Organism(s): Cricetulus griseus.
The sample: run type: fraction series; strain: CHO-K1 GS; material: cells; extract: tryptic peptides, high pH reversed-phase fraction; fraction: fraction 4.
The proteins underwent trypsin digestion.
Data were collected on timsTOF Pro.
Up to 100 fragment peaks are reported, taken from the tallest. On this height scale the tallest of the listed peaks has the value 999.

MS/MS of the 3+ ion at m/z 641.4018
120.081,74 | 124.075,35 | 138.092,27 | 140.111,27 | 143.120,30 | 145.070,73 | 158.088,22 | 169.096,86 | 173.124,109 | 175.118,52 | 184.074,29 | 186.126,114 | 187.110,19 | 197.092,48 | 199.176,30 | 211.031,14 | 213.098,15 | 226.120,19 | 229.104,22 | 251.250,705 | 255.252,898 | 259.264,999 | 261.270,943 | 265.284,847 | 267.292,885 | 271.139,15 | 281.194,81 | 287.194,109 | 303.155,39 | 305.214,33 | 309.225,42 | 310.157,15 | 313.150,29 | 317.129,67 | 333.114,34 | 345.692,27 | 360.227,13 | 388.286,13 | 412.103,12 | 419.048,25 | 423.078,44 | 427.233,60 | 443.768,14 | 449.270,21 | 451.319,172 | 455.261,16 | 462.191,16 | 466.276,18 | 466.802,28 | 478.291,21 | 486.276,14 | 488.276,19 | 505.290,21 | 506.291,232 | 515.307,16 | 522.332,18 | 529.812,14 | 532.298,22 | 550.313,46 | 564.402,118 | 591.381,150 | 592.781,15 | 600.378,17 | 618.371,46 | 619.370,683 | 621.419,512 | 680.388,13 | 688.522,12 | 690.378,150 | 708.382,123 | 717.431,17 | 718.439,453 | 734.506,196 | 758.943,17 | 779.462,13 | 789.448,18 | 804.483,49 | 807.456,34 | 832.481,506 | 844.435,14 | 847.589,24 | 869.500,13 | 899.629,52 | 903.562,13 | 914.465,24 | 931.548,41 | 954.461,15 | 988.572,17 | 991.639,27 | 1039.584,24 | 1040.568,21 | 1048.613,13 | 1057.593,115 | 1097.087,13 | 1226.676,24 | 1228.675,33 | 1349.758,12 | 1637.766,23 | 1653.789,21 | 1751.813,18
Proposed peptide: (tmtpro)-GGSIVNVGSIIGLK(tmtpro) (confidence 0.99)
Modifications: a TMTpro tag on the N-terminus and a TMTpro tag on K14
Theoretical neutral mass: 1921.1857 Da
Precursor mass error: -1.1 ppm
Intensity explained: 29%
Bonds covered: 11 of 13
Source protein: 3-oxoacyl-[acyl-carrier-protein] reductase (Cbr4, G3H3B9)
Protein's organism: Cricetulus griseus
Observed mass: 1921.184 Da
Order not fixed by the main ion series: G1-S3
Ions assigned:
619.370,b4
621.419,y3
832.481,b6
718.439,b5
506.291,b3
734.506,y4
451.319,y1
564.402,y2
1057.593,b9-H2O
804.483,a6
931.548,b7
305.214,tag ion
991.639,y7
847.589,y5
478.291,a3
488.276,b3-H2O
988.572,b8
271.139,int(NVG)